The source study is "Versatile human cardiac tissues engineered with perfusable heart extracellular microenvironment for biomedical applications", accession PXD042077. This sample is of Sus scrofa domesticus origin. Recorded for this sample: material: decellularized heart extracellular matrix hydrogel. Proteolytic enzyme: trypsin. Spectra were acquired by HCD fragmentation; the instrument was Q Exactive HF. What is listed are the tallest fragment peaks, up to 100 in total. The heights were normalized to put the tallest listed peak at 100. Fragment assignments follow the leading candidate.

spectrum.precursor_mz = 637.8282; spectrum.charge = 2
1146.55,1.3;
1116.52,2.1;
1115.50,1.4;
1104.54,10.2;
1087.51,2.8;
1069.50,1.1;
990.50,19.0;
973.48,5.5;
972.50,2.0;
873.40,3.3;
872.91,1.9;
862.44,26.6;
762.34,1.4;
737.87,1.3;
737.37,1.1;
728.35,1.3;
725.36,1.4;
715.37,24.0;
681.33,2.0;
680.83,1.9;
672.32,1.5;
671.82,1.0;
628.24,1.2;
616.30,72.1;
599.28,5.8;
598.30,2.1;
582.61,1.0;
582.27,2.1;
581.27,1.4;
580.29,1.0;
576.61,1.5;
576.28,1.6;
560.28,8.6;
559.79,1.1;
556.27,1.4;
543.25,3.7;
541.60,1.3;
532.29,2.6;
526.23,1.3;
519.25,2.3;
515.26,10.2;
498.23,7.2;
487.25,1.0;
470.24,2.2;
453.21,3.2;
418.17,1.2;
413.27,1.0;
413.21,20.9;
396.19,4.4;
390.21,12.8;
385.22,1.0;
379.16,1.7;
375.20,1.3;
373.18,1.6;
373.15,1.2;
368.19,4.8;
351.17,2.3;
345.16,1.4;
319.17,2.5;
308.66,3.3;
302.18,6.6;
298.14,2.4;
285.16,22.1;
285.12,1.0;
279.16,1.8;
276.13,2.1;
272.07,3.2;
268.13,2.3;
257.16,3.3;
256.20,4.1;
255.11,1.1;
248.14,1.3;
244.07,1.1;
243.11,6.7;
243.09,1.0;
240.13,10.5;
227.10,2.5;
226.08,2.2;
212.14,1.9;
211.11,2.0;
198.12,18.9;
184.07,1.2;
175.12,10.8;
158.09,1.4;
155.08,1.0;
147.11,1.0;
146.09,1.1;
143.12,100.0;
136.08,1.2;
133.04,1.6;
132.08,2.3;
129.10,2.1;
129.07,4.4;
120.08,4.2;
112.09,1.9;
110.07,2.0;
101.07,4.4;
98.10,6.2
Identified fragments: 143.12: a1, 616.30: y6, 862.44: y8, 715.37: y7, 285.16: b2, 413.21: b3, 990.50: y9, 390.21: y4, 175.12: y1, 1104.54: y10, 560.28: b4, 243.11: NQ internal, 599.28: y6-17, 973.48: y9-17, 101.07: immonium Q, 129.07: AG internal, 396.19: b3-17, 120.08: immonium F, 543.25: b4-17, 308.66: y6(2+), 257.16: a2, 1087.51: y10-17, 532.29: a4, 227.10: PE internal, 319.17: y3, 298.14: PEA internal, 519.25: y5, 268.13: b2-17, 276.13: QF internal, 598.30: y6-18, 972.50: y9-18, 112.09: immonium R-17, 373.18: y4-17, 158.09: y1-17, 375.20: QFV internal, 248.14: QF-28 internal, 385.22: a3
Interpretation: (cam)-LNQFVPEAGSR [moderate]